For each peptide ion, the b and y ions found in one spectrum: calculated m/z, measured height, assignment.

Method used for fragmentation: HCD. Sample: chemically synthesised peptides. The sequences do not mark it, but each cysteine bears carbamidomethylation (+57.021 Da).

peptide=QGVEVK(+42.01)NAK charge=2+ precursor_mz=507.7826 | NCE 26
[147.113,37] [y1] / [186.087,17] [b2] / [218.150,16] [y2] / [285.156,31] [b3] / [332.193,32] [y3] / [365.708,3] [y6^2] /
[415.243,7] [y7^2] / [502.298,100] [y4] / [513.267,7] [b5] / [601.367,65] [y5] / [730.409,77] [y6] / [829.478,23] [y7] /
[868.452,4] [b8] / [886.499,18] [y8]

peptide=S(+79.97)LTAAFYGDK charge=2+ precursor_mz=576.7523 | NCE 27
[147.113,32] [y1] / [262.140,6] [y2] / [281.090,17] [b2] / [319.161,23] [y3] / [382.137,23] [b3] / [436.711,4] [y8^2] /
[482.225,40] [y4] / [629.293,52] [y5] / [700.330,100] [y6] / [771.367,81] [y7] / [872.415,77] [y8]

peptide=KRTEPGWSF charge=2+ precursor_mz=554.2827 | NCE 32
[166.086,84] [y1] / [253.118,100] [y2] / [285.203,4] [b2] / [306.677,3] [b5^2] / [335.188,8] [b6^2] / [386.251,3] [b3] /
[428.227,42] [b7^2] / [439.198,3] [y3] / [471.743,51] [b8^2] / [515.294,48] [b4] / [593.272,15] [y5] / [612.346,5] [b5] /
[669.368,46] [b6] / [855.447,88] [b7] / [942.479,18] [b8]

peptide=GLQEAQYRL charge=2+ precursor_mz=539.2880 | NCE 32
[132.102,3] [y1] / [171.113,21] [b2] / [288.203,12] [y2] / [299.171,14] [b3] / [325.685,2] [y5^2] / [428.214,6] [b4] /
[451.266,33] [y3] / [454.235,5] [y7^2] / [473.741,1] [b8^2] / [499.251,2] [b5] / [579.325,34] [y4] / [650.362,73] [y5] /
[779.405,100] [y6] / [907.463,56] [y7] / [946.474,1] [b8]

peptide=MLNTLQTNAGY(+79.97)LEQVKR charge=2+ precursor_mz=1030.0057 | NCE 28
[175.119,35] [y1] / [245.132,25] [b2] / [303.214,25] [y2] / [359.175,32] [b3] / [402.282,15] [y3] / [460.222,57] [b4] /
[530.341,37] [y4] / [573.307,26] [b5] / [659.383,22] [y5] / [701.365,15] [b6] / [772.468,27] [y6] / [800.398,22] [y13^2] /
[802.413,8] [b7] / [850.922,18] [y14^2] / [907.943,33] [y15^2] / [987.493,13] [b9] / [1015.497,12] [y7] / [1072.519,81] [y8] /
[1143.556,60] [y9] / [1257.599,75] [y10] / [1358.646,100] [y11] / [1486.705,22] [y12] / [1599.789,23] [y13] / [1700.837,7] [y14]

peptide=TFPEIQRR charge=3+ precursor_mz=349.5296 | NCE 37
[175.119,100] [y1] / [286.685,9] [y4^2] / [331.220,1] [y2] / [351.206,6] [y5^2] / [399.733,20] [y6^2] / [459.279,2] [y3] /
[572.363,2] [y4] / [701.405,2] [y5]

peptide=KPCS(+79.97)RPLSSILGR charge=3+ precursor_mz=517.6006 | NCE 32
[175.119,16] [y1] / [226.155,20] [b2] / [232.140,8] [y2] / [345.224,15] [y3] / [355.146,9] [b5^2] / [421.758,7] [y8^2] /
[458.309,7] [y4] / [460.215,3] [b7^2] / [499.809,19] [y9^2] / [545.341,17] [y5] / [547.247,2] [b9^2] / [583.308,12] [y10^2] /
[632.373,36] [y6] / [711.850,100] [y12^2] / [745.457,4] [y7] / [842.509,34] [y8]

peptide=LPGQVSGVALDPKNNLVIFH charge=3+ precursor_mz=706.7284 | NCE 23
[156.077,28] [y1] / [211.144,8] [b2] / [303.145,13] [y2] / [396.224,4] [b4] / [416.229,5] [y3] / [495.293,5] [b5] /
[515.298,2] [y4] / [541.311,100] [y9^2] / [582.325,1] [b6] / [598.825,2] [y10^2] / [690.885,2] [y12^2] / [738.414,4] [b8] /
[768.930,5] [y14^2] / [809.452,4] [b9] / [812.446,12] [y15^2] / [851.978,4] [b17^2] / [856.468,4] [y7] / [861.981,8] [y16^2] /
[908.520,4] [b18^2] / [922.536,3] [b10] / [926.010,2] [y17^2] / [954.521,15] [y18^2] / [982.054,5] [b19^2] / [1003.047,4] [y19^2] /
[1037.563,35] [b11] / [1081.615,3] [y9]

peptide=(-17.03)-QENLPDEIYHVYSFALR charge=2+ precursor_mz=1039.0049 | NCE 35
[175.119,12] [y1] / [241.082,14] [b2] / [288.203,2] [y2] / [355.125,100] [b3] / [359.240,6] [y3] / [468.209,16] [b4] /
[496.769,5] [y8^2] / [506.309,5] [y4] / [578.301,3] [y9^2] / [593.341,12] [y5] / [634.843,1] [y10^2] / [680.289,1] [b6] /
[699.364,4] [y11^2] / [756.404,31] [y6] / [756.878,1] [y12^2] / [805.404,17] [y13^2] / [809.331,3] [b7] / [855.472,22] [y7] /
[861.946,2] [y14^2] / [922.415,1] [b8] / [992.531,28] [y8] / [1155.595,28] [y9] / [1222.537,3] [b10] / [1268.679,8] [y10] /
[1321.606,2] [b11] / [1397.721,5] [y11] / [1512.748,5] [y12] / [1609.801,26] [y13]

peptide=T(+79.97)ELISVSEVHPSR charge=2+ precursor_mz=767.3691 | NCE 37
[175.119,5] [y1] / [262.151,1] [y2] / [311.064,6] [b2] / [359.204,34] [y3] / [406.206,2] [y7^2] / [424.148,8] [b3] /
[455.741,2] [y8^2] / [496.263,20] [y4] / [499.257,4] [y9^2] / [555.799,2] [y10^2] / [595.331,16] [y5] / [612.341,1] [y11^2] /
[724.374,11] [y6] / [811.406,51] [y7] / [910.474,25] [y8] / [997.506,100] [y9] / [1110.590,59] [y10] / [1223.674,8] [y11] /
[1352.717,4] [y12]

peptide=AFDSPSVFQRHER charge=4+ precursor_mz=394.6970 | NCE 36
[175.119,76] [y1] / [219.113,18] [b2] / [299.164,2] [y4^2] / [304.162,12] [y2] / [334.140,10] [b3] / [363.194,10] [y5^2] /
[385.872,4] [y9^3] / [421.172,6] [b4] / [436.728,61] [y6^2] / [441.220,32] [y3] / [486.262,42] [y7^2] / [518.225,2] [b5] /
[529.778,100] [y8^2] / [578.305,48] [y9^2] / [597.322,2] [y4] / [621.821,18] [y10^2] / [679.334,5] [y11^2] / [872.449,4] [y6]

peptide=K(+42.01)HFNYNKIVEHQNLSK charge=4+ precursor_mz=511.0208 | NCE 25
[147.113,26] [y1] / [234.145,17] [y2] / [285.145,4] [b4^2] / [295.169,11] [y5^2] / [308.172,52] [b2] / [347.229,4] [y3] /
[363.698,28] [y6^2] / [399.231,4] [y10^3] / [423.698,3] [b6^2] / [428.220,11] [y7^2] / [437.246,9] [y11^3] / [455.240,4] [b3] /
[461.272,29] [y4] / [477.754,51] [y8^2] / [484.918,58] [b11^3] / [487.746,9] [b7^2] / [491.600,9] [y12^3] / [527.604,33] [b12^3] /
[529.614,13] [y13^3] / [534.296,99] [y9^2] / [544.288,20] [b8^2] / [565.618,33] [b13^3] / [569.283,36] [b4] / [578.637,100] [y14^3] /
[589.330,56] [y5] / [593.822,7] [b9^2] / [598.343,51] [y10^2] / [603.313,21] [b14^3] / [624.323,78] [y15^3] / [632.323,56] [b15^3] /
[655.365,19] [y11^2] / [658.343,26] [b10^2] / [726.389,12] [y6] / [726.873,20] [b11^2] / [732.346,30] [b5] / [736.896,9] [y12^2] /
[846.389,22] [b6] / [847.924,4] [b13^2] / [855.432,9] [y7] / [974.484,4] [b7]

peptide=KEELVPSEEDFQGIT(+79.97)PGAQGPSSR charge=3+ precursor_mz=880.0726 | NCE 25
[175.119,4] [y1] / [258.145,4] [b2] / [387.187,4] [b3] / [428.717,59] [y9^2] / [446.236,9] [y4] / [500.271,6] [b4] /
[503.257,26] [y5] / [519.224,9] [y10^2] / [599.340,100] [b5] / [604.277,11] [y12^2] / [631.316,18] [y6] / [668.306,9] [y13^2] /
[702.353,10] [y7] / [741.840,5] [y14^2] / [744.846,14] [b13^2] / [759.374,7] [y8] / [783.425,3] [b7] / [799.354,4] [y15^2] /
[801.388,9] [b14^2] / [856.427,63] [y9] / [863.875,4] [y16^2] / [912.467,5] [b8] / [1004.451,4] [b18^2] / [1020.439,69] [y19^2] /
[1037.441,23] [y10] / [1041.510,4] [b9] / [1068.480,4] [b19^2] / [1069.973,4] [y20^2] / [1156.537,10] [b10] / [1207.547,17] [y12] /
[1303.605,8] [b11] / [1431.664,14] [b12] / [1488.685,8] [b13] / [1601.769,9] [b14]

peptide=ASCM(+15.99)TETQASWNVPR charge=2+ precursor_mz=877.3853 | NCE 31
[159.076,3] [b2] / [175.119,21] [y1] / [272.172,100] [y2] / [319.107,11] [b3] / [371.240,13] [y3] / [466.142,5] [b4] /
[485.283,24] [y4] / [671.362,24] [y5] / [758.394,52] [y6] / [829.432,64] [y7] / [925.339,3] [b8] / [957.490,43] [y8] /
[1058.538,87] [y9] / [1187.580,50] [y10] / [1288.628,59] [y11] / [1435.663,8] [y12]